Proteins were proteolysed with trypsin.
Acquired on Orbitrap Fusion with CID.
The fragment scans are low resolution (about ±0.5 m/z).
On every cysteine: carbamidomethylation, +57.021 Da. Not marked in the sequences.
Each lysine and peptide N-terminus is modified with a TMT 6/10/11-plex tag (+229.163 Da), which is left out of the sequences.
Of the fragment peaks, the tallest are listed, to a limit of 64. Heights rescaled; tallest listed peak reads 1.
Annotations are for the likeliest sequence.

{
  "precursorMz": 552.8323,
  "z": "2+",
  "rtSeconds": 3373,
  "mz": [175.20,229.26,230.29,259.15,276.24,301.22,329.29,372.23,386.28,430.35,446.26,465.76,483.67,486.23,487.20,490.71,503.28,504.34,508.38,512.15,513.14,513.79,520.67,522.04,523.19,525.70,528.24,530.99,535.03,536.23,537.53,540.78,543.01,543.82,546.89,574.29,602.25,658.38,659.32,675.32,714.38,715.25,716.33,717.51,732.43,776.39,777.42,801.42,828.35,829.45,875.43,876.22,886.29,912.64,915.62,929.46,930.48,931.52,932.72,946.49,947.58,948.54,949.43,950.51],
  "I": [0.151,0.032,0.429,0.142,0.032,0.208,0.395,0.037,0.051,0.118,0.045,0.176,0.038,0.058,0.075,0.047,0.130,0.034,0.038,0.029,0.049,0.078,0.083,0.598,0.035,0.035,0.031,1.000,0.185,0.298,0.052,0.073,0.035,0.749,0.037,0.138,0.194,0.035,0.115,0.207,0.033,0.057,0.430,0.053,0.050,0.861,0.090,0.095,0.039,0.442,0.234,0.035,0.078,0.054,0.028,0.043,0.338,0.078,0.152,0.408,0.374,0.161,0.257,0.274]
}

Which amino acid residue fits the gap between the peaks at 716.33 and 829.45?
Taking the difference yields 113.12, in agreement with leucine or isoleucine (L/I), residue mass 113.08.

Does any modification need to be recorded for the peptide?
No, none.

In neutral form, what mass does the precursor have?
From (m/z − 1.00728) × 2 we get 1103.650 Da.

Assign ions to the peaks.
175.20 → y1
276.24 → y2
446.26 → y4
574.29 → y6
675.32 → y7
776.39 → y8
329.29 → b1
430.35 → b2
602.25 → b4
659.32 → b5
716.33 → b6
829.45 → b7
930.48 → b8
259.15 → y2-17
372.23 → y3-17
486.23 → y5-17
658.38 → y7-17
301.22 → a1
801.42 → a7
503.28 → y5 or a3
543.82 → prec-18(2+)
717.51 → b6 isotope
777.42 → y8 isotope
931.52 → b8 isotope

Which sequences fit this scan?
VTTAGGLTR (0.99)

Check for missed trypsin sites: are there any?
None.

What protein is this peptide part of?
ubiquitinyl hydrolase 1 (PAPYR_10742, A0ABQ8UB21), residues 252 to 260.

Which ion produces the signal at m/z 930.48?
The signal at m/z 930.48 is annotated b8: the first 8 residues (VTTAGGLT), charge 1+.